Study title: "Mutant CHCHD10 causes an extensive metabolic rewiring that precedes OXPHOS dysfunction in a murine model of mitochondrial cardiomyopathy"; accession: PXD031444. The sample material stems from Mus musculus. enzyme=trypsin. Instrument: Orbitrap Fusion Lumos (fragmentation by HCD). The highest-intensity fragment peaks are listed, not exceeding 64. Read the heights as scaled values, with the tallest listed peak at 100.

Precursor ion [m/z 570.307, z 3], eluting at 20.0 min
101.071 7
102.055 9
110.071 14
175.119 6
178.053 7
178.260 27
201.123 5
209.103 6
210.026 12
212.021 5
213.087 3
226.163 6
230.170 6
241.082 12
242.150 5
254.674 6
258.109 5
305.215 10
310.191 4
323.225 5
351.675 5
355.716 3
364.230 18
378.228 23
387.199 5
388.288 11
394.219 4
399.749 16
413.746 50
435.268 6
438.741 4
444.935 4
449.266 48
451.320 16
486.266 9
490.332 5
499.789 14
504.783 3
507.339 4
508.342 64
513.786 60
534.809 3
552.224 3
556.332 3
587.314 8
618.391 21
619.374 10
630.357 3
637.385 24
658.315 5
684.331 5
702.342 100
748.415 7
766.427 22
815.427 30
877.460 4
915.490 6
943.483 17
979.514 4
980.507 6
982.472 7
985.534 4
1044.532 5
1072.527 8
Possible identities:
1) TREVTDLQEEGK(tmtpro) [99%]
PTMs: a TMTpro tag on K12 | Backbone bonds with an ion: 9 of 11 | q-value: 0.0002 | Order taken from the database: T1-E3
Interpreted peaks: 702.342 [b6] | 508.342 [y2] | 815.427 [b7] | 637.385 [y3] | 766.427 [y4] | 943.483 [b8] | 451.320 [y1] | 305.215 [cleaved tag] | 619.374 [y3-H2O] | 102.055 [imm. E] | 486.266 [b4] | 1072.527 [b9] | 587.314 [b5] | 101.071 [imm. Q] | 748.415 [y4-H2O] | 915.490 [a8] | 254.674 [y2^2] | 226.163 [y1^2] | 201.123 [int. VT] | 490.332 [y2-H2O] | 258.109 [int. QE] | 387.199 [b3] | 351.675 [b6^2] | 684.331 [b6-H2O] | 242.150 [int. LQ] | 1044.532 [a9] | 877.460 [y5-NH3] | 438.741 [y5-H2O^2] | 310.191 [y3-H2O^2]